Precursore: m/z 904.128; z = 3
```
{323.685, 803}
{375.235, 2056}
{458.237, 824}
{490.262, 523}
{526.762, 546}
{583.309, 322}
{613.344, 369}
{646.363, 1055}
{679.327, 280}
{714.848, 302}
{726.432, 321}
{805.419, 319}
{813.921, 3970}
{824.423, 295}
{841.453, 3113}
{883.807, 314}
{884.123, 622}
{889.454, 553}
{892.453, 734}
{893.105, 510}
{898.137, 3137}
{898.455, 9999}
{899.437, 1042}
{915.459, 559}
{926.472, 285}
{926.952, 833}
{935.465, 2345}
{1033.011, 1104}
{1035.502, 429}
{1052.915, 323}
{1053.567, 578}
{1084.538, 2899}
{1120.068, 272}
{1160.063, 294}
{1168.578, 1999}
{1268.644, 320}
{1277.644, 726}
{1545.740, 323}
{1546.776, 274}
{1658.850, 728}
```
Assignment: RGGTAAVLDQDFGSAVIHPGDRDLSR
P(correct): 90%
Other possibilities: none close
Mods: none
Formula: C114H184N38O39
Explained intensity: 89%
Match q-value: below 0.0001
Source protein: S-adenosylmethionine transferase (FRAAL0300, Q0RTX0)
Protein's organism: Frankia alni
Precursor neutral mass: 2709.362 Da
Residues the ladder does not order: G2-V7, Q10-D11, F12-V16, P19-D21, L24-S25
Fragment annotation: 898.455 (b18++) | 813.921 (y15++) | 898.137 (parent-H2O+++) | 841.453 (b9) | 1084.538 (b11) | 935.465 (y17++) | 375.235 (y3) | 1168.578 (b23++) | 1033.011 (b21++) | 646.363 (y5) | 926.952 (y17-NH3++) | 458.237 (y8++) | 323.685 (y5++) | 1658.850 (b17) | 1277.644 (y25++) | 915.459 (y8) | 889.454 (b18-H2O++) | 526.762 (y9++) | 490.262 (y4) | 1035.502 (y9-NH3) | 613.344 (b7) | 583.309 (y10++) | 726.432 (b8) | 1268.644 (b25++) | 805.419 (y15-NH3++) | 714.848 (b15-H2O++) | 824.423 (b9-NH3) | 1160.063 (b23-NH3++) | 926.472 (y17-H2O++) | 679.327 (b14-H2O++)

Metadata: Sample species: Frankia alni ACN14a. The sample: strain: ACN14a. Cleavage enzyme: trypsin. Spectra from Q Exactive.